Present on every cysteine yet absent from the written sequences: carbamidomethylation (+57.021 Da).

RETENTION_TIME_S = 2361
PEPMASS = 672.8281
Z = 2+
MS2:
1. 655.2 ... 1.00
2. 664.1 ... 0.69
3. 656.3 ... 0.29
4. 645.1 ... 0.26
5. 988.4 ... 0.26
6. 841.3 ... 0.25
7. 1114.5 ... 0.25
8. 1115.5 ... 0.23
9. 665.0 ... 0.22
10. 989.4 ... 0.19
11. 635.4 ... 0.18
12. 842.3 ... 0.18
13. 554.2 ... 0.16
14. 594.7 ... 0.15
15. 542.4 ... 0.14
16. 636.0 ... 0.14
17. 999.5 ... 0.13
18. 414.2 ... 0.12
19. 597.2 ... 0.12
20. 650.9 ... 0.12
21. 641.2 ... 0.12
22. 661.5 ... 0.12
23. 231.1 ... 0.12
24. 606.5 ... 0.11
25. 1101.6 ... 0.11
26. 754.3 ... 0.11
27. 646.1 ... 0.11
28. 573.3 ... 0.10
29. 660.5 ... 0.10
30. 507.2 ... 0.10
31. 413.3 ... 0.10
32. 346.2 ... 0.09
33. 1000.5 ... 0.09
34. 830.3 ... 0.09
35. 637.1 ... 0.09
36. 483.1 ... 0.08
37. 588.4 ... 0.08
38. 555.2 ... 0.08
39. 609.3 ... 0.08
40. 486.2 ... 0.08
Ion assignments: 231.1 -> y2; 346.2 -> y3; 483.1 -> y4; 554.2 -> y5; 655.2 -> y6; 754.3 -> y7; 841.3 -> y8; 988.4 -> y9; 1101.6 -> y10; 594.7 -> y11^2; 999.5 -> b10; 1114.5 -> b11; 606.5 -> b12^2; 542.4 -> y10-H2O^2; 486.2 -> b5-H2O; 573.3 -> b6-H2O; 664.1 -> prec-H2O^2; 656.3 -> y6 isotope; 989.4 -> y9 isotope; 1000.5 -> b10 isotope
Putative peptide: GVSIFSVTAHDPD
Confidence in the match: very strong
Modifications: none
Molecular formula: C59H89N15O21
Calculated mass: 1343.6357 Da
Bond coverage: 11 of 12
Specificity: one end was not made by the enzyme
Stretches of unproven order: G1-V2

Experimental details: The sample: run type: standard; material: synthetic tryptic peptide pool. MS2 spectra: CID, acquired on Orbitrap Fusion ETD. Low-resolution MS/MS; allow 0.5 m/z on fragment masses. Material: synthetic peptides.